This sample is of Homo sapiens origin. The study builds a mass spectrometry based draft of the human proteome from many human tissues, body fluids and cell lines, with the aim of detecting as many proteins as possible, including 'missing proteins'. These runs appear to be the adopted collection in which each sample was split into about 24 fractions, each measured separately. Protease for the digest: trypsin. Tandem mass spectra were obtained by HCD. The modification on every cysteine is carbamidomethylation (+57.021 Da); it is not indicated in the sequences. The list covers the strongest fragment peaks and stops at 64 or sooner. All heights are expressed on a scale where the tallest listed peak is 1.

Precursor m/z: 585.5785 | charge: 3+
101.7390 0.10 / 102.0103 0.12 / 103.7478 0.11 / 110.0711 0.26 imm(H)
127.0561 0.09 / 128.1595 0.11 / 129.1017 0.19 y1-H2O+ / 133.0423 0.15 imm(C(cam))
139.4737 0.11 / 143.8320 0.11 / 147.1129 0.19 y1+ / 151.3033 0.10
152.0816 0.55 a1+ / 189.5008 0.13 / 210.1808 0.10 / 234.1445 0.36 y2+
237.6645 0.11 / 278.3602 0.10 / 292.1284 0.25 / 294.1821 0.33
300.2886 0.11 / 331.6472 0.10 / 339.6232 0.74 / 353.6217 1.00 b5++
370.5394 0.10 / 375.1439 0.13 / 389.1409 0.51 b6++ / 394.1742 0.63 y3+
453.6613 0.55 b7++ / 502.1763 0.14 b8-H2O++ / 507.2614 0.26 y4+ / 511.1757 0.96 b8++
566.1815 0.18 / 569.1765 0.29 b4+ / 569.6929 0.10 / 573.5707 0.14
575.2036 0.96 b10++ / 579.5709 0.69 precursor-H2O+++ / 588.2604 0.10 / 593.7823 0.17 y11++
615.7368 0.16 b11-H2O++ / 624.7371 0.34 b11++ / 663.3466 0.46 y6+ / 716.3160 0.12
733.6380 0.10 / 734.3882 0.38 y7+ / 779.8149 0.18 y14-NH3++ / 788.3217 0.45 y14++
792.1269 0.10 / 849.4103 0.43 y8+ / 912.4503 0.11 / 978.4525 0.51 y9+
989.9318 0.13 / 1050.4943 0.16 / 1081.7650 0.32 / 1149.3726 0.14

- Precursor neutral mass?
  A neutral mass of 1753.714 Da follows from (m/z − 1.00728) × 3.

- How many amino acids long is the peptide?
  Residue count: 15.

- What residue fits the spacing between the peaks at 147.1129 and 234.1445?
  Spacing 87.0316 -> serine (S), residue mass 87.0320.

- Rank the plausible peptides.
  (ac)-HNCDHAEDAGVICSK
Match probability: 99%

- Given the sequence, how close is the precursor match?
  theoretical_mz=585.5789; error=-0.7 ppm.